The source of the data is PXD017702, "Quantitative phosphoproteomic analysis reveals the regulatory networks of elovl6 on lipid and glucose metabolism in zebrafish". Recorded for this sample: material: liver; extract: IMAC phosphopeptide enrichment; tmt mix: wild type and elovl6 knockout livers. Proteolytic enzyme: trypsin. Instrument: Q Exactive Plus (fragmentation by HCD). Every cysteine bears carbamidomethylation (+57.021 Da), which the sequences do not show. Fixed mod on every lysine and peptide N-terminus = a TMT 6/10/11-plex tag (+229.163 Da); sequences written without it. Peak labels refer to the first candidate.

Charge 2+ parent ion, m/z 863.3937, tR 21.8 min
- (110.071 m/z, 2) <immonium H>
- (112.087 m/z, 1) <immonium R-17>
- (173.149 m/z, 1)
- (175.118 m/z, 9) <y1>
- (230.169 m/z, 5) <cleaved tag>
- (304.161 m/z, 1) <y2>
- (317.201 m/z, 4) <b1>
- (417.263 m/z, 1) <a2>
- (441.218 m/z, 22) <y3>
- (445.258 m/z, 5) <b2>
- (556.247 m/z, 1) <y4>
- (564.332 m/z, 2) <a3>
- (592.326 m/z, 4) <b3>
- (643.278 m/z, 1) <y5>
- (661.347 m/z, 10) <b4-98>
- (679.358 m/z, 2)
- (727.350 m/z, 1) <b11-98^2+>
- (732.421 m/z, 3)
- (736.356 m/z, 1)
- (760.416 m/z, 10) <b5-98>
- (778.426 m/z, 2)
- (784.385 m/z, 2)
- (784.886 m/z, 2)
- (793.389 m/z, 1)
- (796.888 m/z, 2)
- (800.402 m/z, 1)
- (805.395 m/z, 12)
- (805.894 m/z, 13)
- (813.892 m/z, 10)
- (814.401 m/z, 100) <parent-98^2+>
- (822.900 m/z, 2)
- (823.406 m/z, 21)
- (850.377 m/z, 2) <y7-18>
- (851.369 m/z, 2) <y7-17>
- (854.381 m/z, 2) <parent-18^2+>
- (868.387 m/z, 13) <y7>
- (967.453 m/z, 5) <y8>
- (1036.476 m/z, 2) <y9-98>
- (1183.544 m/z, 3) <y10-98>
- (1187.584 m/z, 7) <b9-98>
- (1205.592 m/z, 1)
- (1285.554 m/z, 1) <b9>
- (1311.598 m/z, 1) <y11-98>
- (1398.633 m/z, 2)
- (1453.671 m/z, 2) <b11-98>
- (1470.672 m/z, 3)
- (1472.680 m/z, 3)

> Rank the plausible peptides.
* SQFS[+79.9663]VPQSDHER - 99%

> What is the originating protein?
Receptor-interacting protein 1 (ripk1l, Q0MSH9), residues 455 to 466.

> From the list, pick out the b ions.
b1, b2, b3 and b9.